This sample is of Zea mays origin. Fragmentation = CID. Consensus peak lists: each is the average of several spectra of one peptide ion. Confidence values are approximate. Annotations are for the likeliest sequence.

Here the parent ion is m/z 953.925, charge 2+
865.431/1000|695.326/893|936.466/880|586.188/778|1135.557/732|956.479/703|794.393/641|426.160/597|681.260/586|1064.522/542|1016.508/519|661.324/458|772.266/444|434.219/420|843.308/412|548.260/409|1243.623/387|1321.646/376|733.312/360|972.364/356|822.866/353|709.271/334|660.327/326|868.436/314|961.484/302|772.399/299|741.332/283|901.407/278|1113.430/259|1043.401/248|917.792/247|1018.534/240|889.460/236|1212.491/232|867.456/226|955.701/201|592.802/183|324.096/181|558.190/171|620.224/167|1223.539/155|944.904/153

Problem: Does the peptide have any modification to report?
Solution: Yes. Modification entry: carbamidomethylation on C4.

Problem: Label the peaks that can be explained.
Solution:
y4: 434.22
y5 +N: 548.26
y6 +F: 695.33
y7 +V: 794.39
y8 +A: 865.43
y9 +A: 936.47
y10 +Q: 1064.52
y11 +A: 1135.56
y12 +W: 1321.65
y12++: 661.32
y13++ +C[Carbamidomethyl]: 741.33
y14++ +Y: 822.87
b3 +DFY: 426.16
b4 +C[Carbamidomethyl]: 586.19
b5 +W: 772.27
b6 +A: 843.31
b9 +QAA: 1113.43
b10 +V: 1212.49
a4: 558.19
prec-H2O++: 944.90
internal YC[Carbamidomethyl]: 324.10

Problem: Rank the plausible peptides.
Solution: DFYC[Carbamidomethyl]WAQAAVFNTADK
Chance of being right: 99%

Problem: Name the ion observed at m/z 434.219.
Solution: It is y4 at m/z 434.219: the last 4 residues (TADK), charge 1+.